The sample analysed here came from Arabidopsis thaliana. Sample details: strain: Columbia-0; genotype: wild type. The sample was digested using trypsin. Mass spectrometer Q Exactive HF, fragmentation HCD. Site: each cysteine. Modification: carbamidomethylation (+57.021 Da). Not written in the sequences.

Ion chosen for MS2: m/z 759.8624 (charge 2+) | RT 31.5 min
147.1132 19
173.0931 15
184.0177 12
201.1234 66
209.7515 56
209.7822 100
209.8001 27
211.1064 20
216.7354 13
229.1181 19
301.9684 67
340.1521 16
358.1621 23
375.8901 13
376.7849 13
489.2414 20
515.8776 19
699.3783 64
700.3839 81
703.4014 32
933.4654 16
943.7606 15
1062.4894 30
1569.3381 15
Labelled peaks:
147.1132  y1+
703.4014  y6+
933.4654  y8+
1062.4894  y9+
229.1181  b2+
358.1621  b3+
211.1064  b2-H2O+
340.1521  b3-H2O+
201.1234  a2+
Matches:
* EVEVEDDPTETKK (prob. 99%)
Calculated mass: 1517.7097 Da | Precursor error: +0.4 ppm | Explained intensity: 31% | Cleavages seen: 6 of 12 | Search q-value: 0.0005 | Measured neutral mass: 1517.710 Da | Residues the ladder does not order: E1-V2, P8-K12